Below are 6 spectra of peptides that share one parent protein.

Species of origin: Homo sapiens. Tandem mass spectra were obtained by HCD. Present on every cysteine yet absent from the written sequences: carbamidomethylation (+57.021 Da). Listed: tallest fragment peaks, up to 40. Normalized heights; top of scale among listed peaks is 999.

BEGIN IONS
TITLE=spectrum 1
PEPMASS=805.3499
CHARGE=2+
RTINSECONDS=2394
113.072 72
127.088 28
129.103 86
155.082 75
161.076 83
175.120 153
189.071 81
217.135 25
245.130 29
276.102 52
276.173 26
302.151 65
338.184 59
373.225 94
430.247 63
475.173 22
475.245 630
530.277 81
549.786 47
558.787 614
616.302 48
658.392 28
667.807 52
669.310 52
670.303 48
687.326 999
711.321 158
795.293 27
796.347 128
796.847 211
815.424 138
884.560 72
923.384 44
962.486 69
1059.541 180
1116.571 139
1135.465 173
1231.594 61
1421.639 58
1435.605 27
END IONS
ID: MSCDGPFKPDHYR (confident)
Fragment matches: 687.326 (y5), 475.245 (y3), 558.787 (y9^2), 796.847 (precursor-NH3^2), 1059.541 (y8), 1135.465 (b10), 175.120 (y1), 1116.571 (y9), 815.424 (y6), 796.347 (precursor-H2O^2), 373.225 (int PFK), 530.277 (y8^2), 155.082 (int GP), 962.486 (y7), 302.151 (int GPF), 430.247 (int GPFK), 1231.594 (y10), 338.184 (y2), 669.310 (y5-H2O), 616.302 (y10^2), 670.303 (y5-NH3), 549.786 (y9-H2O^2), 923.384 (b8), 245.130 (int PF), 127.088 (int GP-CO), 795.293 (b7), 276.173 (int FK), 217.135 (int PF-CO)

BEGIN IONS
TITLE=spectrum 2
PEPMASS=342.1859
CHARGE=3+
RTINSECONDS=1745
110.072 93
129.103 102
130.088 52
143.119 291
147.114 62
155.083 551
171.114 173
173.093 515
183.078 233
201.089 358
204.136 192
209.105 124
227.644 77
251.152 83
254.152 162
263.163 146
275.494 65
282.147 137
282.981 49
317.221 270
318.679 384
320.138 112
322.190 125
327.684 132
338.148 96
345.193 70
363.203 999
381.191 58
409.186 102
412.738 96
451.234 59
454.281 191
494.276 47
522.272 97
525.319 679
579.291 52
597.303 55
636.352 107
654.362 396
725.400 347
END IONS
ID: EAVAEAHLGK (confident)
Fragment matches: 363.203 (y7^2), 525.319 (y5), 173.093 (a2), 654.362 (y6), 318.679 (y6-H2O^2), 201.089 (b2), 725.400 (y7), 143.119 (int AV-CO), 317.221 (y3), 183.078 (b2-H2O), 204.136 (y2), 454.281 (y4), 171.114 (int AV), 263.163 (y5^2), 282.147 (b3-H2O), 327.684 (y6^2), 322.190 (int AHL), 209.105 (int AH), 320.138 (int EAH-H2O), 636.352 (y6-H2O), 129.103 (y1-H2O), 409.186 (int AEAH), 412.738 (y8^2), 338.148 (int EAH), 110.072 (imm H), 251.152 (int HL), 227.644 (y4^2), 275.494 (y8^3), 147.114 (y1), 451.234 (int EAHL), 130.088 (y1-NH3)

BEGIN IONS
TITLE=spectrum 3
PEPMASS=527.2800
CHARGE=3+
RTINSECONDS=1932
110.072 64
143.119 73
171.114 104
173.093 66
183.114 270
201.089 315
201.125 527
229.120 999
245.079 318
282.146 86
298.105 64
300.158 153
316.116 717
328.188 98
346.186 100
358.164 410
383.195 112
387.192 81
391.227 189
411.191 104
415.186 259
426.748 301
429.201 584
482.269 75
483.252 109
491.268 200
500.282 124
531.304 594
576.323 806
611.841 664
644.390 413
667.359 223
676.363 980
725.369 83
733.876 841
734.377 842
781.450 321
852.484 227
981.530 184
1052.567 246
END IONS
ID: LDEAVAEAHLGKLN(deam)V (probable)
Fragment matches: 229.120 (b2), 676.363 (y13^2), 734.377 (y14^2 13C), 733.876 (y14^2), 576.323 (y11^2), 611.841 (y12^2), 531.304 (y5), 429.201 (b4), 201.125 (a2), 644.390 (y6), 358.164 (b3), 781.450 (y7), 426.748 (y8^2), 1052.567 (y10), 852.484 (y8), 667.359 (y13-H2O^2), 491.268 (y9^2), 391.227 (y7^2), 981.530 (y9), 411.191 (b4-H2O), 725.369 (y14-NH3^2), 482.269 (y9-H2O^2), 110.072 (imm H)

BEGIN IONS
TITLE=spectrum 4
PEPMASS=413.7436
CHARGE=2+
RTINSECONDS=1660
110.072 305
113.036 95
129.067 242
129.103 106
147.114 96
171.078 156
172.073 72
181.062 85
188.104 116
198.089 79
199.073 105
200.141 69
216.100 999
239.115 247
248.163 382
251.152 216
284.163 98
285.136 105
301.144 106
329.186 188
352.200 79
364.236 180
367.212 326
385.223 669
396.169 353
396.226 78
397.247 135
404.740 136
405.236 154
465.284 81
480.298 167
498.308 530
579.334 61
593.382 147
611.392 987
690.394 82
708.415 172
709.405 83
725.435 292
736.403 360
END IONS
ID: TNLIHTK (confident)
Fragment matches: 216.100 (b2), 611.392 (y5), 385.223 (y3), 498.308 (y4), 248.163 (y2), 367.212 (y3-H2O), 110.072 (imm H), 725.435 (y6), 239.115 (int HT), 251.152 (int IH), 329.186 (b3), 364.236 (int LIH), 708.415 (y6-NH3), 480.298 (y4-H2O), 405.236 (precursor-NH3^2), 593.382 (y5-H2O), 404.740 (precursor-H2O^2), 188.104 (a2), 129.103 (y1-H2O), 199.073 (b2-NH3), 147.114 (y1), 465.284 (int LIHT), 198.089 (b2-H2O), 352.200 (int IHT), 579.334 (b5)

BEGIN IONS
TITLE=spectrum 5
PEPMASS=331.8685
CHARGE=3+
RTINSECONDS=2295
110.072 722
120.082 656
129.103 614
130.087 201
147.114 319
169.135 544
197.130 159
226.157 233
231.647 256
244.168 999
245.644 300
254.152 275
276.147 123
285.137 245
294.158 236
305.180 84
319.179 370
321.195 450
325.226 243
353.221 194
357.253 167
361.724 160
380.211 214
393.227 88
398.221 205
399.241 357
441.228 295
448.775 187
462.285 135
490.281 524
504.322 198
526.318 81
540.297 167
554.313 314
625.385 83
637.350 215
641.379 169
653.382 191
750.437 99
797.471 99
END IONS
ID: PVGVHFLPK (confident)
Fragment matches: 244.168 (y2), 110.072 (imm H), 120.082 (imm F), 129.103 (y1-H2O), 169.135 (a2), 490.281 (b5), 321.195 (y5^2), 319.179 (b6^2), 399.241 (y7^2), 147.114 (y1), 245.644 (b5^2), 441.228 (int GVHF), 254.152 (b3), 285.137 (int HF), 325.226 (a4), 294.158 (int GVH), 226.157 (a3), 637.350 (b6), 398.221 (int HFL), 130.087 (y1-NH3), 504.322 (y4), 353.221 (b4), 448.775 (y8^2), 641.379 (y5), 357.253 (y3), 197.130 (b2), 462.285 (a5), 750.437 (b7), 797.471 (y7), 393.227 (int VGVH)

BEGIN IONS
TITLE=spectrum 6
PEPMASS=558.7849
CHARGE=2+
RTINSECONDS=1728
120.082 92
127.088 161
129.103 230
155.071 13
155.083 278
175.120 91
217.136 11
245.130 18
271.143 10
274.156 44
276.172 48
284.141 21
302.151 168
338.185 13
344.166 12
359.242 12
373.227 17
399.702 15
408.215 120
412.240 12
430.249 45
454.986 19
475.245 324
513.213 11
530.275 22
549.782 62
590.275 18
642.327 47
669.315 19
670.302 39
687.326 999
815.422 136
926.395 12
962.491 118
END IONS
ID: GPFKPDHYR (confident)
Fragment matches: 687.326 (y5), 475.245 (y3), 155.083 (b2), 302.151 (b3), 127.088 (a2), 815.422 (y6), 408.215 (y6^2), 962.491 (y7), 120.082 (imm F), 175.120 (y1), 549.782 (precursor-H2O^2), 276.172 (int FK), 642.327 (b6), 430.249 (b4), 274.156 (a3), 670.302 (y5-NH3), 530.275 (y8^2), 284.141 (b3-H2O), 669.315 (y5-H2O), 245.130 (int PF), 590.275 (y4), 373.227 (int PFK), 399.702 (y6-NH3^2), 338.185 (y2), 412.240 (b4-H2O), 344.166 (y5^2), 513.213 (int PDHY), 217.136 (int PF-CO)

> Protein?
Adenosylhomocysteinase (AHCY, P23526).

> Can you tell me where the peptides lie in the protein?
TNLIHTK (136-142), PVGVHFLPK (380-388), LDEAVAEAHLGKLNV (390-404), EAVAEAHLGK (392-401), MSCDGPFKPDHYR (419-431), GPFKPDHYR (423-431).

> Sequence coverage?
44 out of 432 residues (10%).